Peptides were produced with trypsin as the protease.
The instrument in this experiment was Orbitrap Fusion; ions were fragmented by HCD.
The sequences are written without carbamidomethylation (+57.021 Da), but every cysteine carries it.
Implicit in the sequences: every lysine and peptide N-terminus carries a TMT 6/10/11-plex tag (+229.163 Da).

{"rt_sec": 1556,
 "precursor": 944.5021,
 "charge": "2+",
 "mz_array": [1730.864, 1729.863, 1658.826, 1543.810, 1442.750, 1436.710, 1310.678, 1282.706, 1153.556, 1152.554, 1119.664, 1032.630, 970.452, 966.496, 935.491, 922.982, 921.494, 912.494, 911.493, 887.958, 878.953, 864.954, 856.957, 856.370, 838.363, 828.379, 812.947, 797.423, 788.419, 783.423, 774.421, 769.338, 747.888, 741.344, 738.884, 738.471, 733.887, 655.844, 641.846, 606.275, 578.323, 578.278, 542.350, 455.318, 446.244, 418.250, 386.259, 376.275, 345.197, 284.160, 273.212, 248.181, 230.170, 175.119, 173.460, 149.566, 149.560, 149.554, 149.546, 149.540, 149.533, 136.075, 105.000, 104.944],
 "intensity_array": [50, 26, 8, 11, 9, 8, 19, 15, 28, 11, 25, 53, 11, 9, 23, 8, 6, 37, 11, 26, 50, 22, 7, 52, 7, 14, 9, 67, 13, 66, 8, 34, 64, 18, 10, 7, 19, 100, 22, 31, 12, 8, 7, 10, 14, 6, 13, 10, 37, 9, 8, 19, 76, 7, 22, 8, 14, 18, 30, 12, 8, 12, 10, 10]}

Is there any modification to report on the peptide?
No, none to report.

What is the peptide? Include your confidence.
DTCYSPKPSVYL, very high, 99%

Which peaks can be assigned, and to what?
imm(Y) at 136.075, intact tag at 230.170, PSV internal at 284.160, b1 at 345.197, a2 at 418.250, b2 at 446.244, PK internal at 455.318, SPK internal at 542.350, a3 at 578.278, y5 at 578.323, b3 at 606.275, b7 2+ at 655.844, PKPSV internal at 738.471, b9-H2O 2+ at 738.884, a4 at 741.344, b9 2+ at 747.888, b4 at 769.338, b10-H2O 2+ at 788.419, b10 2+ at 797.423, a5 at 828.379, b5-H2O at 838.363, b5 at 856.370, b11 2+ at 878.953, precursor-H2O 2+ at 935.491, y7 at 1032.630, y8 at 1119.664, b7 at 1310.678, y10 at 1442.750, y11 at 1543.810

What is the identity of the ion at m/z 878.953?
m/z: 878.953 | Ion: b11 2+ | Description: the first 11 residues (DTCYSPKPSVY), charge 2+

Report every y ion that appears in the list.
y5, y7, y8, y10 and y11.

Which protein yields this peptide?
CD2-associated protein (CD2AP, Q9Y5K6), residues 538 to 549.